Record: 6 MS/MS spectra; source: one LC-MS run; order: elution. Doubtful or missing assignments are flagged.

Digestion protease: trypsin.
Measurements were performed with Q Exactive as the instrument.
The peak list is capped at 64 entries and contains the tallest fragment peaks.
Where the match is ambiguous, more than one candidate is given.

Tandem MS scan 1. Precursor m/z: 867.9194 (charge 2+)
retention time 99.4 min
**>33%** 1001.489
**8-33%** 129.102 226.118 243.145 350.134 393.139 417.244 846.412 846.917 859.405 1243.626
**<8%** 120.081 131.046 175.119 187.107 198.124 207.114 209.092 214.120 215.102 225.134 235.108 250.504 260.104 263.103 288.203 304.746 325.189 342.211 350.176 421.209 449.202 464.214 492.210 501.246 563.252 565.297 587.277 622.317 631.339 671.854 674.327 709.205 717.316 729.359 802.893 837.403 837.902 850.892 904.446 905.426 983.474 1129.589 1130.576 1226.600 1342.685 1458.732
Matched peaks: y1 175.119, y2 288.203, y3 417.244, y5 631.339, y8 904.446, y9 1001.489, y9^2 501.246, y10 1129.589, y10^2 565.297, y11 1243.626, y11^2 622.317, y12 1342.685, y12^2 671.854, y13^2 729.359, y14^2 802.893, b1 131.046, b3 393.139, b4 492.210, y9-H2O 983.474, y11-NH3 1226.600, b2-H2O 260.104, b6-NH3 717.316, a4 464.214, parent-NH3^2 859.405, int(DV-CO) 187.107, int(VN) 214.120, int(DV) 215.102, int(FD-CO) 235.108, int(NK) 243.145, int(FD) 263.103, int(VNK) 342.211, imm(F) 120.081
Call: [Carbamyl]-SFDVNKPGSEVDEIR
Conf.: very likely
Chemical formula: C73H115N21O28
Calculated mass: 1733.8220 Da
Bond coverage: 11 of 14

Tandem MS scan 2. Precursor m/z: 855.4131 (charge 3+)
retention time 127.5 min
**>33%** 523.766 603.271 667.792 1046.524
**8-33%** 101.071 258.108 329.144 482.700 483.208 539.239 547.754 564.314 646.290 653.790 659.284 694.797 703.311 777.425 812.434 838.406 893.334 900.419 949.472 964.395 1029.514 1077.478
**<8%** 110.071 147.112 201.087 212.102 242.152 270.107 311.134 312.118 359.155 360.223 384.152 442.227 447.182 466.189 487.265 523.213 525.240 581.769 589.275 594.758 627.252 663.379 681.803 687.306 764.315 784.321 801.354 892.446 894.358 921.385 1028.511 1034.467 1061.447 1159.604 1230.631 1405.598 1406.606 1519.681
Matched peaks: y1 147.112, y3 360.223, y5 564.314, y6 663.379, y7 777.425, y8 892.446, y9 949.472, y10 1046.524, y10^2 523.766, y11 1159.604, y12 1230.631, b3 359.155, b5 627.252, b6 764.315, b7^2 447.182, b8 964.395, b8^2 482.700, b9 1077.478, b9^2 539.239, b10^2 603.271, b11^2 667.792, b12 1405.598, b12^2 703.311, y10-H2O 1028.511, b2-H2O 212.102, b10-NH3^2 594.758, b11-NH3^2 659.284, b12-NH3^2 694.797, int(EA) 201.087, int(LQ) 242.152, int(QE) 258.108, int(PGD) 270.107, int(QEA-H2O) 311.134, int(QEA) 329.144, int(PGDN) 384.152, int(EALQ) 442.227, imm(Q) 101.071, imm(H) 110.071, b12 iso1 1406.606
Call: [Carbamyl]-SVEMHHEALQEALPGDNVGFNVK
Conf.: very likely
Chemical formula: C110H170N32O37S
Calculated mass: 2563.2125 Da
Bond coverage: 17 of 22

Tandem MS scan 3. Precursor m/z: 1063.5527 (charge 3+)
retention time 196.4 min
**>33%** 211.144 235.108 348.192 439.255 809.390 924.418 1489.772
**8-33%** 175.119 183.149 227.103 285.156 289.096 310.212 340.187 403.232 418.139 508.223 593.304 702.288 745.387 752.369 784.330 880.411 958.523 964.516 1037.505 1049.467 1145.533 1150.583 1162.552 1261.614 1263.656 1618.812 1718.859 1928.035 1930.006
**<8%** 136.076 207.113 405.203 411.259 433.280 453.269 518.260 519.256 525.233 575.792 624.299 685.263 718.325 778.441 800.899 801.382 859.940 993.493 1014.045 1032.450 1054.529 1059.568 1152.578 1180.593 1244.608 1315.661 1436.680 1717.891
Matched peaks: -
Call: unidentified

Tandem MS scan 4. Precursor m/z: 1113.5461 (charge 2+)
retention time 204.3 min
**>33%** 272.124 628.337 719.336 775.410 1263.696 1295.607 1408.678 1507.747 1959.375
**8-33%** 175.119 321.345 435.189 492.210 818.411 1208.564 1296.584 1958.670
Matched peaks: y1 175.119, y6 628.337, y7 775.410, y12 1208.564, y13 1295.607, y14 1408.678, y15 1507.747, b2 272.124, b3 435.189, b4 492.210, b6 719.336, b7 818.411
Call: [Carbamyl]-DLYGNIVLSGGSTMFPGIADR
Conf.: very likely
Chemical formula: C97H152N26O32S
Calculated mass: 2225.0787 Da
Bond coverage: 10 of 20

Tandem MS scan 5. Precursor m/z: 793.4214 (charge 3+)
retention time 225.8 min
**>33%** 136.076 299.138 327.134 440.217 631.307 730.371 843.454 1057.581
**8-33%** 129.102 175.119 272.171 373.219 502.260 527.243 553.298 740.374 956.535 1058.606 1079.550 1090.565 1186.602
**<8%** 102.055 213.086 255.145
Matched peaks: -
Call: unassigned

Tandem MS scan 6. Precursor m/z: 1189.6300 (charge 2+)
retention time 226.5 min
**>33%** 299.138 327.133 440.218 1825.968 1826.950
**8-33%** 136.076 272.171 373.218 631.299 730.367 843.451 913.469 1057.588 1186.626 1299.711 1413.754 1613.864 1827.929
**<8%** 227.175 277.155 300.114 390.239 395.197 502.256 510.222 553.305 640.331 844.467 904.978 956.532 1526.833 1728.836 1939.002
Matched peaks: -
Call: none found